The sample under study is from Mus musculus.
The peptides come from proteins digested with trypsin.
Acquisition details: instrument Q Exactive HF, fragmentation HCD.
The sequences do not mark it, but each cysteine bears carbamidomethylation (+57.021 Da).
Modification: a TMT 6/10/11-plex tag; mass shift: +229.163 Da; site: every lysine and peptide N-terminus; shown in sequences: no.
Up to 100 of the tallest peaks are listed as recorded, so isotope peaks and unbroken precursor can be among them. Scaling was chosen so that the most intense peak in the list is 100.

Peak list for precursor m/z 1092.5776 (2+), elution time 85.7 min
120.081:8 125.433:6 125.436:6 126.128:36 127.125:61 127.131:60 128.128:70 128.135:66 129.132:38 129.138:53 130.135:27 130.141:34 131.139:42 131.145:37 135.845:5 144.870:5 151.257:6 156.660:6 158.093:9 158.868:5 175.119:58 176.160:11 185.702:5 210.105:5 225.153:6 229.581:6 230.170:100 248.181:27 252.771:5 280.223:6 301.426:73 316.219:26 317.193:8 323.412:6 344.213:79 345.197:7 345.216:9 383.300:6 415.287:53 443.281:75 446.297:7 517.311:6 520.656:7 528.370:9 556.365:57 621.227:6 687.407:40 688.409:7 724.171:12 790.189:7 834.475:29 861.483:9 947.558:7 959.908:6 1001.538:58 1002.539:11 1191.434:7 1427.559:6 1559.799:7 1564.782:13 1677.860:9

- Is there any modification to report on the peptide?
  Yes, the following: oxidation on M10.

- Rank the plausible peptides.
  NVIMFLGDGM[Oxidation]GVSTVTAAR 99%

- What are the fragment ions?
  120.08 imm. F, 126.13 reporter, 127.13 reporter, 127.13 reporter, 128.13 reporter, 128.14 reporter, 129.13 reporter, 129.14 reporter, 130.14 reporter, 130.14 reporter, 131.14 reporter, 131.15 reporter, 158.09 y1-NH3, 175.12 y1, 230.17 tag ion, 316.22 a1, 317.19 y3, 344.21 b1, 345.22 b1 isotope, 415.29 a2, 443.28 b2, 517.31 y5, 528.37 a3, 556.37 b3, 687.41 b4, 688.41 b4 isotope, 834.48 b5, 861.48 y9, 947.56 b6, 1001.54 y11-CH4SO, 1002.54 y11-CH4SO isotope, 1564.78 y16-CH4SO, 1677.86 y17-CH4SO

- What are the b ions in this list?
  b1, b2, b3, b4, b5 and b6.

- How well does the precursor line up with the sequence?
  Using the theoretical m/z of 1092.5714, one obtains an error of +5.7 ppm.

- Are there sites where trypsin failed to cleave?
  No.